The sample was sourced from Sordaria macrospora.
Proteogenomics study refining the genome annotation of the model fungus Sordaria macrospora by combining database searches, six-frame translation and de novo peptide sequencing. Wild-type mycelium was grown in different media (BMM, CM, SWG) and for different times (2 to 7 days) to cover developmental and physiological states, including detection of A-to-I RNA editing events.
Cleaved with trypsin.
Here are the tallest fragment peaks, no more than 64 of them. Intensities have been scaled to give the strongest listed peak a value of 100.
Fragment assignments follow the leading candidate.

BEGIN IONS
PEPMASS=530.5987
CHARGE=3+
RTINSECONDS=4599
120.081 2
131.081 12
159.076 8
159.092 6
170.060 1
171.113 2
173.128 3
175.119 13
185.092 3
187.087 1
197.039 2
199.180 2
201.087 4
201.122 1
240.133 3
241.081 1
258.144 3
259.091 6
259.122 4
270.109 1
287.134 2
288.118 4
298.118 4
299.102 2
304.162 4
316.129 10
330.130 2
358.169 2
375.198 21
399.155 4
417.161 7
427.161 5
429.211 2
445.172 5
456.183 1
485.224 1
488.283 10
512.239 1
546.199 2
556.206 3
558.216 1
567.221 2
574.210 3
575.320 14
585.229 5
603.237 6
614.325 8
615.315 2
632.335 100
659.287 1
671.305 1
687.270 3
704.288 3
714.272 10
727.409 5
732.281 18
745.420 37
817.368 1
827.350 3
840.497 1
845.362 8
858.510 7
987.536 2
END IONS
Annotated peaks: y1 175.119; y2 304.162; y3 375.198; y4 488.283; y5 575.320; y6 632.335; y7 745.420; y8 858.510; y9 987.536; b2 159.076; b3 288.118; b4 417.161; b5 603.237; b6 732.281; b7 845.362; y2-NH3 287.134; y3-NH3 358.169; y6-H2O 614.325; y6-NH3 615.315; y7-H2O 727.409; y8-H2O 840.497; b3-H2O 270.109; b4-H2O 399.155; b5-H2O 585.229; b6-H2O 714.272; b7-H2O 827.350; a2 131.081; a6 704.288; a7 817.368; int LG 171.113; int SL-CO 173.128; int AE 201.087; int SL 201.122; int LGS-H2O 240.133; int EE-H2O 241.081; int LGS 258.144; int EE 259.091; int EW-H2O 298.118; int EW 316.129; int AEE 330.130; int EEW-H2O 427.161; int WEI 429.211; int EEW 445.172; int EEWE 574.210; imm(W) 159.092
Top hit: SAEEWEILGSLAER, 0.99
Modifications: none
Molecular formula: C69H108N18O25
Theoretical neutral mass: 1588.7733 Da
Error: +0.6 ppm
Matched intensity: 92%
Species: Sordaria macrospora
Order not fixed by the main ion series: S1-A2